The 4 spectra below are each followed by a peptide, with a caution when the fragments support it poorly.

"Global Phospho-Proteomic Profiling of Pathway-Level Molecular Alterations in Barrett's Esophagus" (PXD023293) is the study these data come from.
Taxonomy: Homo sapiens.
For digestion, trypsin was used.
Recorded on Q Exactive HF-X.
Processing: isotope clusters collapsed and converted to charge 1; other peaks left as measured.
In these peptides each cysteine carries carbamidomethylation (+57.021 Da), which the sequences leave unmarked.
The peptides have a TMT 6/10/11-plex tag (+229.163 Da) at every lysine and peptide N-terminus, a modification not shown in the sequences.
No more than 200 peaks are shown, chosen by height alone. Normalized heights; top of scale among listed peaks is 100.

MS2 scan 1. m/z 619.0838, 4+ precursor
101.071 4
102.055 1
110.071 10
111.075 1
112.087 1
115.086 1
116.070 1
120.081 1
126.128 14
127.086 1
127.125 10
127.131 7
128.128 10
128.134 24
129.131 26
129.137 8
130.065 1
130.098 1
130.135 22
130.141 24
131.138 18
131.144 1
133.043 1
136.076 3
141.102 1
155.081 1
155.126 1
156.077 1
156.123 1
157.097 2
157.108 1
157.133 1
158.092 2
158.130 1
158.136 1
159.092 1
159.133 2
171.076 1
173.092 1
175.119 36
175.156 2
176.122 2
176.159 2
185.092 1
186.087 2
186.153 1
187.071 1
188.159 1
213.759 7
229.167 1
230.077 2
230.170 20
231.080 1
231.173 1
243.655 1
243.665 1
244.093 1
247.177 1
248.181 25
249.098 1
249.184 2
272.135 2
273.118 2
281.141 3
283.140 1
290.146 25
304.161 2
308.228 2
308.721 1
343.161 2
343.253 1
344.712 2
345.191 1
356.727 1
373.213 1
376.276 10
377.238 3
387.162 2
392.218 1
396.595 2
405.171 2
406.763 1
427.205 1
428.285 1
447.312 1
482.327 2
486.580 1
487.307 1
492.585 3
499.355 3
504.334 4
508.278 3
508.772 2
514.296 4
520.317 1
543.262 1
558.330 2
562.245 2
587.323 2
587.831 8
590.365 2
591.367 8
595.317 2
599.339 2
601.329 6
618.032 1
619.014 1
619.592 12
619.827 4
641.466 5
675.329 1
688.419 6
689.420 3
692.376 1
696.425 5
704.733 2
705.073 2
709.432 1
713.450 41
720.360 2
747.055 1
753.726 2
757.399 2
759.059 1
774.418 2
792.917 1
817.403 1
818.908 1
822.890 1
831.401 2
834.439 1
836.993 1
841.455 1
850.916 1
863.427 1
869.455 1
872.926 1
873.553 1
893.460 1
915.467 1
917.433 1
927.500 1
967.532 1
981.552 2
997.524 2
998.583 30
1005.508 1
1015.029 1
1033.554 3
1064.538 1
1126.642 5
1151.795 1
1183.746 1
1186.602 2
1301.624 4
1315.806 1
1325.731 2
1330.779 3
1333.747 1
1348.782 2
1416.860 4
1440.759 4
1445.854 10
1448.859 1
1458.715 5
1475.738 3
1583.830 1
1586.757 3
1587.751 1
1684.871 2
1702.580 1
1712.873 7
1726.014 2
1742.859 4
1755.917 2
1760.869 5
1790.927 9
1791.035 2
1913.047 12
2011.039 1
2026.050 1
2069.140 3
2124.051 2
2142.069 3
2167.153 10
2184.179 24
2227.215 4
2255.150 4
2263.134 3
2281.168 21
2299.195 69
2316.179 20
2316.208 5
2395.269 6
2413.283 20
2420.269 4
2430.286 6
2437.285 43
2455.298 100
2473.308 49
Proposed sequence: unidentified

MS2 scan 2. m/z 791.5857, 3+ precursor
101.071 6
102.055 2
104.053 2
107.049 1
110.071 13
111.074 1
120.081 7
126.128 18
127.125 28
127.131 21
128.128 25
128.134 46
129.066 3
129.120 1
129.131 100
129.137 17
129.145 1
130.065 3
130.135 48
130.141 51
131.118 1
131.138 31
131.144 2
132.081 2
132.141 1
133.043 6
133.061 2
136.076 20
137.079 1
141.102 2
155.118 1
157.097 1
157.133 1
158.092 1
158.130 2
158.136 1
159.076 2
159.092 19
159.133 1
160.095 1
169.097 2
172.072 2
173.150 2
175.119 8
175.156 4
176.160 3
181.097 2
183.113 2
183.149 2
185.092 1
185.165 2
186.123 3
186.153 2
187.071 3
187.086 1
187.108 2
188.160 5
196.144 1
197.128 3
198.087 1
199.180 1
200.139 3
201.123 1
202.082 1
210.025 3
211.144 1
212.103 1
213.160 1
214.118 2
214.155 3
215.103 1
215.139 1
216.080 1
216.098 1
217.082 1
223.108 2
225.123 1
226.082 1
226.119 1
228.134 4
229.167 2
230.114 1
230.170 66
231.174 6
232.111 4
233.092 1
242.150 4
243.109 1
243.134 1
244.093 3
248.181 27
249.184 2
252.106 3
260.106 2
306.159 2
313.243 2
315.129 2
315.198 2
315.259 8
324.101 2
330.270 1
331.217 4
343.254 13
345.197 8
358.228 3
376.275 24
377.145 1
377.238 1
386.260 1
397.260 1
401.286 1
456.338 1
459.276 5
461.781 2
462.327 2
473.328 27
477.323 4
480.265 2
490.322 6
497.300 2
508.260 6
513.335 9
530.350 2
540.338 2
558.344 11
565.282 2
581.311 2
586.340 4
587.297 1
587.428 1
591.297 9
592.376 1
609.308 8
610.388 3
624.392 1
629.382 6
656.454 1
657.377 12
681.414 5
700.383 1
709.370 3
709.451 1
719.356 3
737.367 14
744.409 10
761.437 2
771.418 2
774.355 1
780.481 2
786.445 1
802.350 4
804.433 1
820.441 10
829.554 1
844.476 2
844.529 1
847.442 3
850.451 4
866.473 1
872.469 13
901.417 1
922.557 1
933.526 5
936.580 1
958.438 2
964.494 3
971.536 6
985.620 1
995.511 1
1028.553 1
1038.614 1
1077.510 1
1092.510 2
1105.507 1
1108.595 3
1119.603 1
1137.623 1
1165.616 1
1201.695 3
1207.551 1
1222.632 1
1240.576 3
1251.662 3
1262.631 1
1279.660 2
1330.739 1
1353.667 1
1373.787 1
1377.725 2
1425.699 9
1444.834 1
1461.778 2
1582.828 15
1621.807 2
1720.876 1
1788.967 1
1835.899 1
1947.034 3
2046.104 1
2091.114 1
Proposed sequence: unidentified

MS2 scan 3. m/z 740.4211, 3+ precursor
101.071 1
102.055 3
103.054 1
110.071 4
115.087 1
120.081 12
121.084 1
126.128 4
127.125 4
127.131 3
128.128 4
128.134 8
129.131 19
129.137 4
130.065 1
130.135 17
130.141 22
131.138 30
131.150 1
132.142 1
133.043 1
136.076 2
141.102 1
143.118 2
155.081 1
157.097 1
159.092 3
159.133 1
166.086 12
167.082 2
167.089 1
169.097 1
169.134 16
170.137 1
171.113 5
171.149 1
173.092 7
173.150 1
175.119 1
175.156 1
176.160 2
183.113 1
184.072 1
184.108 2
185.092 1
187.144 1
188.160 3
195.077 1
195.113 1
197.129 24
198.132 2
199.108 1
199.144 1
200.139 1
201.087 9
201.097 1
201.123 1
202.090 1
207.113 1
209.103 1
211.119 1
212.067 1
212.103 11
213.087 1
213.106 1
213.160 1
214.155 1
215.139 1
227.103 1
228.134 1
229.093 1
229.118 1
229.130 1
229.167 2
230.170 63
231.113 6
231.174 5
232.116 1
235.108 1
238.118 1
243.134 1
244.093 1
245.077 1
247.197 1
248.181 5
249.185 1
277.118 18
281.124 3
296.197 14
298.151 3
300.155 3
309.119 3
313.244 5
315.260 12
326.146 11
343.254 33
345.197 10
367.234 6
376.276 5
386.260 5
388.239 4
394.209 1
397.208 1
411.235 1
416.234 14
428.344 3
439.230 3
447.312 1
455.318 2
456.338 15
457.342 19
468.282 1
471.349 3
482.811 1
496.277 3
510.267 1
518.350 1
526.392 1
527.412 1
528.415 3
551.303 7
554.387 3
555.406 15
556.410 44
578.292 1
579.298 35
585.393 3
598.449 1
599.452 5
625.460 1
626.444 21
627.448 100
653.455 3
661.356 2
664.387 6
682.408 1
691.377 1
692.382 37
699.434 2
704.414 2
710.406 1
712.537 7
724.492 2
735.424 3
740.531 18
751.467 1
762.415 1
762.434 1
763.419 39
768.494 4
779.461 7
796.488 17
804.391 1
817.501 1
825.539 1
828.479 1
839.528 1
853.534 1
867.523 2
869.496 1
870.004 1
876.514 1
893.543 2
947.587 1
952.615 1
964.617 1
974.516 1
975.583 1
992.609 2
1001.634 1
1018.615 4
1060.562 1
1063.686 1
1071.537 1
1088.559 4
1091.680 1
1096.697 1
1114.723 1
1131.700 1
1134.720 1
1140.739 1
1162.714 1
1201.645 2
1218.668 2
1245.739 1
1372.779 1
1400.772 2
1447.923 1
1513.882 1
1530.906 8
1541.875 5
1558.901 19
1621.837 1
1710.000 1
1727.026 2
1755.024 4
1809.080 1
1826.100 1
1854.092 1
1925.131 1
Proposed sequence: unknown

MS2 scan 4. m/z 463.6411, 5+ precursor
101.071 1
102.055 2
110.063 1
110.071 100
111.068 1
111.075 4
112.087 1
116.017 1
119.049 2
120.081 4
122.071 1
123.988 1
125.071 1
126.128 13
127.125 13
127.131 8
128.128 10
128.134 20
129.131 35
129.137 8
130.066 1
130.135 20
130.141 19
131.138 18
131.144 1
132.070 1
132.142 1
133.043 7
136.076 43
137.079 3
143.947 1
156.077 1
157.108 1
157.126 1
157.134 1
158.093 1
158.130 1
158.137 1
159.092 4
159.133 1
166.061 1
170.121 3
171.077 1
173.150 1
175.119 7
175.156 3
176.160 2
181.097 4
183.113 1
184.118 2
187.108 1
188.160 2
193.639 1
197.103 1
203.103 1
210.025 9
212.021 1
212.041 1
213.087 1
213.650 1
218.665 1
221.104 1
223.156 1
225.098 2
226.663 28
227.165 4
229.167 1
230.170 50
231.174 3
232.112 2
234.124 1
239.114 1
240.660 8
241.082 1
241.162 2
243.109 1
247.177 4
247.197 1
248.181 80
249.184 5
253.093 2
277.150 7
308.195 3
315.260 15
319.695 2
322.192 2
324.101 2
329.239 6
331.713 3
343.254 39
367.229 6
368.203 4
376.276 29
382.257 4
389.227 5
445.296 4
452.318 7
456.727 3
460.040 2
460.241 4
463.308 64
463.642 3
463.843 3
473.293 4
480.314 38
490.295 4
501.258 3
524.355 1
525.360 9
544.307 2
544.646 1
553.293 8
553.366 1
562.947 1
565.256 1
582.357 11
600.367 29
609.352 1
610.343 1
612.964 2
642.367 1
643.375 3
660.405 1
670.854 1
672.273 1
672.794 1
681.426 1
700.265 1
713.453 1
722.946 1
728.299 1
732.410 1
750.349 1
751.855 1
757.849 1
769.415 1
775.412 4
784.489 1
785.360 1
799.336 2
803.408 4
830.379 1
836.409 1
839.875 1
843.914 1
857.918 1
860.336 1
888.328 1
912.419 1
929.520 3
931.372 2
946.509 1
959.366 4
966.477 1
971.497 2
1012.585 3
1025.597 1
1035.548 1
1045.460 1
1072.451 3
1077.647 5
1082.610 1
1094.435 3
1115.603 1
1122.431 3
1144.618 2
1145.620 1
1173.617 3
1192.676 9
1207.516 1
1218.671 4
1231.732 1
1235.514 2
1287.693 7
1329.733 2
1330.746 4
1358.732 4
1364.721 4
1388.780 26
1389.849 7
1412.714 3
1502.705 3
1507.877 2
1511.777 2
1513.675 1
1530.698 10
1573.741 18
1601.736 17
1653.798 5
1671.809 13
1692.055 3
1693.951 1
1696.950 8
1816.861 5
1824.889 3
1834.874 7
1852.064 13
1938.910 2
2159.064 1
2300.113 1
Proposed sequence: unidentified